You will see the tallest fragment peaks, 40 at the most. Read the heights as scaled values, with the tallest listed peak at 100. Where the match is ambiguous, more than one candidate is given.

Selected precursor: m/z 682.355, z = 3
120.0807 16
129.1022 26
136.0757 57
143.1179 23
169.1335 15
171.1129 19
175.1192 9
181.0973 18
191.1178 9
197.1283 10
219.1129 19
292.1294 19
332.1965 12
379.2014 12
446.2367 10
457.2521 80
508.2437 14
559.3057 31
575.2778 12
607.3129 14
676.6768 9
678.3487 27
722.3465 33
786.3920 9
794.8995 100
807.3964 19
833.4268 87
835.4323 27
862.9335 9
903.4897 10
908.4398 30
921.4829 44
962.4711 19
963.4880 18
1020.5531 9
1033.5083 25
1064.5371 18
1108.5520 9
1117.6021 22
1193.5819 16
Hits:
- NRFNRLMEVAELDPQGR | tentative, 60%
What each peak is: imm F = 120.0807, y1 = 175.1192, y4 = 457.2521, b10-18^2 = 607.3129, p-17^3 = 676.6768, b13-17^2 = 786.3920, b13^2 = 794.8995
Further peaks fit a co-eluting peptide: YQEAAKLVTPNKNYSITEAVETMK (4+, m/z 682.85): b2 = 292.1294, y3 = 379.2014, y4 = 508.2437, y6 = 678.3487, y7 = 807.3964, b8 = 903.4897, y8 = 908.4398, y10 = 1108.5520

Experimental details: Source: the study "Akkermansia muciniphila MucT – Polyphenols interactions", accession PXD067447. The sample was prepared from Akkermansia muciniphila ATCC BAA-835. The digesting enzyme was trypsin. Fragmentation was carried out by HCD, with Orbitrap Exploris 480 as the instrument.